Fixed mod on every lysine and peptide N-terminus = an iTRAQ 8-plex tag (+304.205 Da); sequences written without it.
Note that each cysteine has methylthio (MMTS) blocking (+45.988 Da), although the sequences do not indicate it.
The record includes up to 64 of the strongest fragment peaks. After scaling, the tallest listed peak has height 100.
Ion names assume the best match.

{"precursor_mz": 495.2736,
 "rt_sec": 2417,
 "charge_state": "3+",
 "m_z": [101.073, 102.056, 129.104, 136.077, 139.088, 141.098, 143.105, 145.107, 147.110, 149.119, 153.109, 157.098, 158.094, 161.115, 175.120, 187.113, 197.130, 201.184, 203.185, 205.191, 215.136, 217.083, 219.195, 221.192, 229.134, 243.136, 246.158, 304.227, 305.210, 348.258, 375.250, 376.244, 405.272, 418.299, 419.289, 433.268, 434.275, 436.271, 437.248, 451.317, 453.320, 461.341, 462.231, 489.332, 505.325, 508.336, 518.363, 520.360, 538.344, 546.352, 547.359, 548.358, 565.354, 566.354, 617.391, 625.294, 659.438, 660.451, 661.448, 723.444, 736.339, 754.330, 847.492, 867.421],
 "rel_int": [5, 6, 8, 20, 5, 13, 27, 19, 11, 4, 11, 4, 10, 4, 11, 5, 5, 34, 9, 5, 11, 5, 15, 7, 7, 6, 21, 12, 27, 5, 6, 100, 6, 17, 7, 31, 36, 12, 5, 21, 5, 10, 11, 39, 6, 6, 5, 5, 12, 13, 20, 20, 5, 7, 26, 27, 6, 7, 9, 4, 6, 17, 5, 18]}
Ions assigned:
- 175.120: y1
- 246.158: y2
- 462.231: y4
- 625.294: y5
- 754.330: y6
- 867.421: y7
- 376.244: b1
- 489.332: b2
- 617.391: b3
- 158.094: y1-NH3
- 229.134: y2-NH3
- 736.339: y6-H2O
- 348.258: a1
- 461.341: a2
- 102.056: imm. E
- 136.077: imm. Y
Potential peptides: {"AIQLEYSEAR": 0.99}
Modifications: only the fixed ones; Backbone bonds with an ion: 8 of 9; Protein match: 26S proteasome non-ATPase regulatory subunit 3 (PSMD3, O43242); Taxon: Homo sapiens; Precursor neutral mass: 1482.799 Da

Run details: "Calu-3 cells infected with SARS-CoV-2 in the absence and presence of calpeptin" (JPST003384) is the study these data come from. The sample comes from Homo sapiens. Recorded for this sample: strain: Calu-3; material: cells. The digest was prepared with trypsin. Mass spectrometer used: TripleTOF 5600.